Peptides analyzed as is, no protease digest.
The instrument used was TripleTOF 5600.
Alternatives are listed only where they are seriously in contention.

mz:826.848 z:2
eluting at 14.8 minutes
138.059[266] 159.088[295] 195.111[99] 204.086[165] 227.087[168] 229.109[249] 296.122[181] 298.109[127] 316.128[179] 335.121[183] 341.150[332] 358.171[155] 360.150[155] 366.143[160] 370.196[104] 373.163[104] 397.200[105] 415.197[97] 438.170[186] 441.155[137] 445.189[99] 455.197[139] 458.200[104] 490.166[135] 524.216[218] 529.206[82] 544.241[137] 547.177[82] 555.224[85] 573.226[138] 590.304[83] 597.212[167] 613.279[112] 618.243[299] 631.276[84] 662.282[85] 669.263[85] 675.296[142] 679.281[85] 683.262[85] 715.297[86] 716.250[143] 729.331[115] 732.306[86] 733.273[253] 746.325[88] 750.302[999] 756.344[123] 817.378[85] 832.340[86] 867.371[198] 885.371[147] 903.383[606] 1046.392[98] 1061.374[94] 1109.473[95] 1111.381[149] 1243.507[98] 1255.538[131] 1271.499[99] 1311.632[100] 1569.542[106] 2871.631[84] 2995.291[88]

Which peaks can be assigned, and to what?
296.122 is y2, 341.150 is internal PEN, 360.150 is internal SSGQ, 397.200 is b3-H2O, 415.197 is b3, 524.216 is y4, 544.241 is b4, 613.279 is b5-H2O, 618.243 is internal PENNY, 631.276 is b5, 732.306 is y6-H2O, 733.273 is y6-NH3, 750.302 is y6, 885.371 is b8-H2O, 903.383 is b8, 1109.473 is y10, 1243.507 is b11

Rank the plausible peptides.
- VEWESSGQPENNYN [almost certain, 99%]

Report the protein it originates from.
Immunoglobulin heavy constant gamma 3 (IGHG3, P01860), residues 309 to 322.

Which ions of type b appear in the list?
b3, b4, b5, b8 and b11.

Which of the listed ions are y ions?
y2, y4, y6 and y10.

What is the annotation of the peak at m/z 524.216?
m/z 524.216 is assigned as y4, that is, the last 4 residues (NNYN), charge 1+.